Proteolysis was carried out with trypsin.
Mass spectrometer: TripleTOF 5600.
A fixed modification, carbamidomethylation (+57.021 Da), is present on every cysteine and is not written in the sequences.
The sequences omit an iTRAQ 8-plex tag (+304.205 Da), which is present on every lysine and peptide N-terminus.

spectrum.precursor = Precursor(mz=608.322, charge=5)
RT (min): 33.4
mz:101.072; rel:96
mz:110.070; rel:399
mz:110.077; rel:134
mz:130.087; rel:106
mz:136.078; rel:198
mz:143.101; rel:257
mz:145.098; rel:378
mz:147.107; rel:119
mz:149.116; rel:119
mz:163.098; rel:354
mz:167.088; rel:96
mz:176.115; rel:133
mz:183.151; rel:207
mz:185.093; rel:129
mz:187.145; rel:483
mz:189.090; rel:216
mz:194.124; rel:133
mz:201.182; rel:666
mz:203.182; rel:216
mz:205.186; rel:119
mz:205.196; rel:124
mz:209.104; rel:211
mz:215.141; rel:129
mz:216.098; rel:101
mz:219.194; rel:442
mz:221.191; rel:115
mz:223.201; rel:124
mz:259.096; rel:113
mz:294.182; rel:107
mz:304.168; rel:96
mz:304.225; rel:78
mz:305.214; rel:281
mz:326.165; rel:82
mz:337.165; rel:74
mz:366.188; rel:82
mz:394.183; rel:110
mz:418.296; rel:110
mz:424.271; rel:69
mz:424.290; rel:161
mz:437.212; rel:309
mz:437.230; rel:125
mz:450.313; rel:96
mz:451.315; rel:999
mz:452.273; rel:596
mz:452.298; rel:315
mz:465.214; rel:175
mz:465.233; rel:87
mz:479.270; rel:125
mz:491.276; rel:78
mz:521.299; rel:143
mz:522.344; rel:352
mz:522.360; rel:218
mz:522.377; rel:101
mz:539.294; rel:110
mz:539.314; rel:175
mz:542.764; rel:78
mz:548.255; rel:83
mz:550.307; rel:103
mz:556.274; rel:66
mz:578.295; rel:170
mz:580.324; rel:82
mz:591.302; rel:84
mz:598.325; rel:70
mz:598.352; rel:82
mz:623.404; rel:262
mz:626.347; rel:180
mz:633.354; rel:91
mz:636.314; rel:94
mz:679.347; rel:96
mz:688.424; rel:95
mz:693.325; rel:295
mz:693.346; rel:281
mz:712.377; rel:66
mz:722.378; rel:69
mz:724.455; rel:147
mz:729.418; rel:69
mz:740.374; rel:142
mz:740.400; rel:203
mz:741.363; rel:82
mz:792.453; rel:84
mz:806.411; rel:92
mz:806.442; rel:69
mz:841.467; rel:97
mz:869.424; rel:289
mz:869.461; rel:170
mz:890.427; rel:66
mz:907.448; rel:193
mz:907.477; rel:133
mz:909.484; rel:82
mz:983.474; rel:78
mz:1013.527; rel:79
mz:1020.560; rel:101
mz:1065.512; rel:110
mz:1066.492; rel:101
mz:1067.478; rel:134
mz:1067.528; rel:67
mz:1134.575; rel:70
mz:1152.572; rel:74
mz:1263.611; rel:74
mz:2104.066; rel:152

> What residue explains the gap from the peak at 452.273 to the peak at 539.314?
Spacing 87.041 -> serine (S), residue mass 87.032.

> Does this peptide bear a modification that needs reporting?
No, none.

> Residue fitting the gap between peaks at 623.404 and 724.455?
Between the peaks lies a gap of 101.051, matching threonine (T), for which the residue mass is 101.048.

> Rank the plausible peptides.
FSSNENTLTLGAQHALDPLTTAK 99%

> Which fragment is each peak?
451.315 y1, 522.360 y2, 623.404 y3, 724.455 y4, 452.273 b1, 539.314 b2, 626.347 b3, 740.400 b4, 869.424 b5, 983.474 b6, 2104.066 b17, 521.299 b2-H2O, 722.378 b4-H2O, 1066.492 b7-H2O, 1067.478 b7-NH3, 424.290 a1, 598.352 a3, 337.165 internal AQH, 394.183 internal GAQH, 437.212 internal HALD, 101.072 imm(Q), 110.070 imm(H), 305.214 cleaved tag

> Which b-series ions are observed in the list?
b1, b2, b3, b4, b5, b6 and b17.

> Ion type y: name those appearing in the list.
y1, y2, y3 and y4.

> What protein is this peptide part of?
Mitochondrial outer membrane protein porin (Ahy_B04g073346, A0A444ZQB7), residues 206 to 228 (shared; other genes: 1).

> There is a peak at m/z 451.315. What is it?
The m/z 451.315 peak is y1, meaning the last residue (K), charge 1+.